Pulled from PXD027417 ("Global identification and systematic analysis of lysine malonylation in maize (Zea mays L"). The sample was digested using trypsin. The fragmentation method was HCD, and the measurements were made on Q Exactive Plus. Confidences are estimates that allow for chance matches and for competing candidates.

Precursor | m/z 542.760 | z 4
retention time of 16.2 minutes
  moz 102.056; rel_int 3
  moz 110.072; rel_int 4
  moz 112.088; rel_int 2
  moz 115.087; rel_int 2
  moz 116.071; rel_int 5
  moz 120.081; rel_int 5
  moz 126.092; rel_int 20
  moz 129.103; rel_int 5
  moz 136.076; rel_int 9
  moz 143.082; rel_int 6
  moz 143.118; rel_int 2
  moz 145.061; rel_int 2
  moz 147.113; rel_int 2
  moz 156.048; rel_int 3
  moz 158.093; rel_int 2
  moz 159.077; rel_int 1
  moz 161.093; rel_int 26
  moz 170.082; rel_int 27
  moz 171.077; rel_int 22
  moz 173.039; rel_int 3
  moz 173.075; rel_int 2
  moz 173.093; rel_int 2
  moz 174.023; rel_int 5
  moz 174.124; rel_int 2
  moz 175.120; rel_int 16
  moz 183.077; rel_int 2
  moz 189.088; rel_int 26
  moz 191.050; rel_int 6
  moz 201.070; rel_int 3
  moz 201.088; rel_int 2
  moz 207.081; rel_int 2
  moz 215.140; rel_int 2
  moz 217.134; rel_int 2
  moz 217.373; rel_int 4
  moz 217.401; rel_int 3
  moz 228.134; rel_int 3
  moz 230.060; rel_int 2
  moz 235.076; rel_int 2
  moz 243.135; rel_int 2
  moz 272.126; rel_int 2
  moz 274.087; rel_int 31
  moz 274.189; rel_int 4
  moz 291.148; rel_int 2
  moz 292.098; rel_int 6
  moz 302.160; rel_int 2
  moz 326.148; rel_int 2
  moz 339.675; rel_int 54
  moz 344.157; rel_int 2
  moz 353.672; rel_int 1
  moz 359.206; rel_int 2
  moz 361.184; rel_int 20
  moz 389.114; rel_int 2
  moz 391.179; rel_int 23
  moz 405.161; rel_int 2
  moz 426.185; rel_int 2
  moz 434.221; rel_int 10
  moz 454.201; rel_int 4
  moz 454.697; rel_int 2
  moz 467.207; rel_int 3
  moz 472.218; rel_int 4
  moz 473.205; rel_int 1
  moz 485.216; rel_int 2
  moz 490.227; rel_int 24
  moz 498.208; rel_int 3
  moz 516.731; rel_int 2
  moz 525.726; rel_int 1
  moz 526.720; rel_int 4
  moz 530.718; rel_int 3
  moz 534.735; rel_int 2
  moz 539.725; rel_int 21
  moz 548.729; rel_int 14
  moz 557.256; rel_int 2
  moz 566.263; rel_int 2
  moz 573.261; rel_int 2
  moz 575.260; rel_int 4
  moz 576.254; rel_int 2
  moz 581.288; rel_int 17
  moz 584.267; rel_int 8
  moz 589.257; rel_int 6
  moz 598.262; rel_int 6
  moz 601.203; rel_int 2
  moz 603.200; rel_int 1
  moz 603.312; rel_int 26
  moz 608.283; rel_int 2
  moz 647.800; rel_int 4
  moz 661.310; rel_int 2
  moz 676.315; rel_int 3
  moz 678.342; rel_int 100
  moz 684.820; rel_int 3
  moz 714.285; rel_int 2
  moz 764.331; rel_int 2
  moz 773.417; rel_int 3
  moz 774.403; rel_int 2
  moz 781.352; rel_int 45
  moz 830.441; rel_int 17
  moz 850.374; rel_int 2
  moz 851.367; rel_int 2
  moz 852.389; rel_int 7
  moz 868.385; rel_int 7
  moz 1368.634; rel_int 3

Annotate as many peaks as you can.
Imm-E at 102.056; Imm-H at 110.072; Imm-R-NH3 at 112.088; y1-NH3 at 158.093; b2-CH4SO at 171.077; y1 at 175.120; a2 at 207.081; b2 at 235.076; b3-H2O at 274.087; b3 at 292.098; y5^2 at 302.160; y3-NH3 at 344.157; y3 at 361.184; y4-H2O at 472.218; y4-NH3 at 473.205; y4 at 490.227; b10^2 at 498.208; b11-H2O^2 at 539.725; b11^2 at 548.729; b12-H2O^2 at 589.257; b12^2 at 598.262; b6 at 601.203; y5 at 603.312; b13^2 at 647.800; b14^2 at 676.315; b7 at 714.285

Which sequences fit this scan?
M(+15.99)SGGDHIHSGTVVGK(+86.00)LEGER
Estimated confidence: 0.99
Other candidates: none close

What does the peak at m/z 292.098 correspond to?
The peak at m/z 292.098 is the ion b3, which here means the first 3 residues (MSG), charge 1+.